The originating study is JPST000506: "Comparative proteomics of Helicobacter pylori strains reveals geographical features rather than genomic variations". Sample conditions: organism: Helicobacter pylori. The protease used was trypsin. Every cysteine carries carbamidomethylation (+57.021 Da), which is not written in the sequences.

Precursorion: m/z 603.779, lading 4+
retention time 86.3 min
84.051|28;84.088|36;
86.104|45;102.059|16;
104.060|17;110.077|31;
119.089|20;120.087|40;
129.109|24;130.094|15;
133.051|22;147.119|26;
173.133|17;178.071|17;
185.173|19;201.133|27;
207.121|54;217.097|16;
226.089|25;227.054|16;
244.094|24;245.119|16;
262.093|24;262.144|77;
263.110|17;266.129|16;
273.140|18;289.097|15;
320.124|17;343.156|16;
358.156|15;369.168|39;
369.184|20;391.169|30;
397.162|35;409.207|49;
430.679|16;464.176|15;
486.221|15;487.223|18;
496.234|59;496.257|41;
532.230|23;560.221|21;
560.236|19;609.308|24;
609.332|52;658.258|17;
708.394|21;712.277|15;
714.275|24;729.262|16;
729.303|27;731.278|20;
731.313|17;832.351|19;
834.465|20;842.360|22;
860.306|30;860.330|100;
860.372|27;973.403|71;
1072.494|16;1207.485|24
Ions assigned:
  262.144 y2 +DK
  409.207 y3 +F
  496.234 y4 +S
  609.332 y5 +L
  708.394 y6 +V
  397.162 b4
  560.221 b5 +Y
  731.278 b7 +GN
  860.330 b8 +E
  430.679 b8++
  973.403 b9 +L
  487.223 b9++
  1072.494 b10 +V
  731.313 b13++ +TCQ
  245.119 y2-NH3
  714.275 b7-NH3
  658.258 b12-H2O++
  369.168 a4
  532.230 a5
  266.129 internal AGH
  343.156 internal NEV
  464.176 internal YGNE
Proposed sequence: MAGHYGNELVTCQNEVLSFDK
ID confidence: 99%
Modifications: only the fixed ones
Molecular formula: C103H158N28O35S2
Calculated monoisotopic mass: 2411.0886 Da
Matched intensity: 43%
Backbone bonds with an ion: 12 of 20
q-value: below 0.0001
Protein's organism: Helicobacter pylori
Measured neutral mass: 2411.087 Da
Residues the ladder does not order: M1-H4, G6-N7, T11-Q13, N14-E15, D20-K21